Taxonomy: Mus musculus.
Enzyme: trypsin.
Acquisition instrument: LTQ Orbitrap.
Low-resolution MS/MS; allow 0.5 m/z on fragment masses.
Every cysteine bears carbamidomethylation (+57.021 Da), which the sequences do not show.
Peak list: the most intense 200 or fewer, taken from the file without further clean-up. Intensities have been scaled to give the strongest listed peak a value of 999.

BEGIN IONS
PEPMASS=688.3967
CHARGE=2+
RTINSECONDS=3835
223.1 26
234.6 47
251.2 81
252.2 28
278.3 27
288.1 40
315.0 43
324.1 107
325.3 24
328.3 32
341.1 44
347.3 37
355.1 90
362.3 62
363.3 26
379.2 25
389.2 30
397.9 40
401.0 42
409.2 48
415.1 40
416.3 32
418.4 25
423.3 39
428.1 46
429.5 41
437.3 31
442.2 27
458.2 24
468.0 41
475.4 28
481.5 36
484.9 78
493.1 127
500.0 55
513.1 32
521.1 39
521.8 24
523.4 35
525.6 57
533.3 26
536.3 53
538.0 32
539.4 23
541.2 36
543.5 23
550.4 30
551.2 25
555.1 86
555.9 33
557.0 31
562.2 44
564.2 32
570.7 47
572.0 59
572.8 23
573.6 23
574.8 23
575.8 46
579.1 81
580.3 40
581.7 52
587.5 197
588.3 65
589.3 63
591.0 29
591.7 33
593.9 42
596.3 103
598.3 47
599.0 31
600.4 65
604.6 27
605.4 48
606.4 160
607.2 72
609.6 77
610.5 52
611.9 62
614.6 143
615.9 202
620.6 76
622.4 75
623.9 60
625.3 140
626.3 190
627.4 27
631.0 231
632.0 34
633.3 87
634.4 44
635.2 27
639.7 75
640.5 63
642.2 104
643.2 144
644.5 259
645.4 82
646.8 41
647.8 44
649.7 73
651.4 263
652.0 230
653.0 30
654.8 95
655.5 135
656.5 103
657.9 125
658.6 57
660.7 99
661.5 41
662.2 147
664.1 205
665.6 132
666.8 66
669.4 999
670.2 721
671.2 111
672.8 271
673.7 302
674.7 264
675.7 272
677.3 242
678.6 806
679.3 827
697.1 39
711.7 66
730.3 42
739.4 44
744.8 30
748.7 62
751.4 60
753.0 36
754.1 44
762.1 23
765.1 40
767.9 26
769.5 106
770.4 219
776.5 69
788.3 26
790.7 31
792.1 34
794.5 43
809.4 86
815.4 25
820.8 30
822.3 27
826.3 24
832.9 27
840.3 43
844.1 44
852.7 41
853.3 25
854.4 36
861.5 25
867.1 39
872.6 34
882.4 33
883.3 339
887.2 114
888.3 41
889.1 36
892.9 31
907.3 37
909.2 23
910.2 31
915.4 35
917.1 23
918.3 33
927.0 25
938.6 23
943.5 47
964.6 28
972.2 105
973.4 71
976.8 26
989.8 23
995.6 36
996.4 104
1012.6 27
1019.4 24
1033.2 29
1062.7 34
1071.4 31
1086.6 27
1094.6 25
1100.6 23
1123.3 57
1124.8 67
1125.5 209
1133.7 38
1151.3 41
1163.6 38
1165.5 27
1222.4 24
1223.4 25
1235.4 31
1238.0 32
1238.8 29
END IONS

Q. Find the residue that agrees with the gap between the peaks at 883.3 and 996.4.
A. Peak-to-peak difference 113.1; matches leucine or isoleucine (L/I), residue mass 113.1.

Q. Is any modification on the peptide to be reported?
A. Yes. Modification(s): a heavy SILAC label on R11.

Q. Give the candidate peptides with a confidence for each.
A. HLEIIYAINQR(+6.02) 0.99

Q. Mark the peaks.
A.
223.1 → a2
251.2 → b2
493.1 → b4
536.3 → y4
606.4 → b5
679.3 → prec-18^2
769.5 → b6
770.4 → y6
883.3 → y7
996.4 → y8
1125.5 → y9

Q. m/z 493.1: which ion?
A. What appears at m/z 493.1 is b4, namely the first 4 residues (HLEI), charge 1+.

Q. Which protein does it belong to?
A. Glycogen phosphorylase, brain form (Pygb, Q8CI94), residues 400 to 410.

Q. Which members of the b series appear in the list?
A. b2, b4, b5 and b6.

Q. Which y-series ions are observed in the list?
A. y4, y6, y7, y8 and y9.